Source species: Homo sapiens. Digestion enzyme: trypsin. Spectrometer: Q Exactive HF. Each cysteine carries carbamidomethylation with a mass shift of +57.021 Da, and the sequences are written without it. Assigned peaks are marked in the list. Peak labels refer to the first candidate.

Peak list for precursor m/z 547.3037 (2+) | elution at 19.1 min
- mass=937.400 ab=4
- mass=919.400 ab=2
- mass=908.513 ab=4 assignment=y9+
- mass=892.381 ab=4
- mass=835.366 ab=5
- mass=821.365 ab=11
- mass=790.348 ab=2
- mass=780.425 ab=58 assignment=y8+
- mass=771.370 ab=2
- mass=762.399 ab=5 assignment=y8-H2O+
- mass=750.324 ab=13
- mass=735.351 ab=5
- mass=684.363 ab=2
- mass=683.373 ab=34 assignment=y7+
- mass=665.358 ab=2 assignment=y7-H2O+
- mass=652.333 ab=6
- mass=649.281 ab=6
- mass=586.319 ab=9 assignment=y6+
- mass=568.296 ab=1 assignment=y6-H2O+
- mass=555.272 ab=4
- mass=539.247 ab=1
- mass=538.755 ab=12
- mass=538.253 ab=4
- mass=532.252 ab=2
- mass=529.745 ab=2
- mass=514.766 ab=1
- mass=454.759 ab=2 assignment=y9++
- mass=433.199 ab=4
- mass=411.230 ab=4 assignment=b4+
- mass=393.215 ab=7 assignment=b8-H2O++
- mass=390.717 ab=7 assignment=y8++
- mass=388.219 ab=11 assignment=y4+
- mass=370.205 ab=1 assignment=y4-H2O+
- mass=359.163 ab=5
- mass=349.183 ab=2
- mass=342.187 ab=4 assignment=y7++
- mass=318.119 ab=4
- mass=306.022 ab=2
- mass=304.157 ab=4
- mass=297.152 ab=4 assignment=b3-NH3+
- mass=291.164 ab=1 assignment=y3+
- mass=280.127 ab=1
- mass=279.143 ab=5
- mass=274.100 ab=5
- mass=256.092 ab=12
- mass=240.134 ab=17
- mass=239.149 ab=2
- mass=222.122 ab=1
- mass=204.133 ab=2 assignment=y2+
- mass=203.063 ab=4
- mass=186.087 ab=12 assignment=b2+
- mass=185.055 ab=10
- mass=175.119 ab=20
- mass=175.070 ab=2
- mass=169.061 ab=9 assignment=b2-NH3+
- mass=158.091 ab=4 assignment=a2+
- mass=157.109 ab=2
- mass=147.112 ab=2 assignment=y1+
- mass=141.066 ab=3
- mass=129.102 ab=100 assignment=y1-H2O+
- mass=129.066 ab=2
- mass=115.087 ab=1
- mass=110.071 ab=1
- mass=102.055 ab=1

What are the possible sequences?
GQKPPPTPSGK (confidence 99%)

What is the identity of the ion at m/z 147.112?
The peak at m/z 147.112 is y1+: the last residue (K), charge 1+.

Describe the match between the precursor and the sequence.
Taking 547.3037 as the calculated m/z, the error equals +0.1 ppm.

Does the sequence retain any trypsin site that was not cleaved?
Zero.

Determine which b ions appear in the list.
b2 and b4.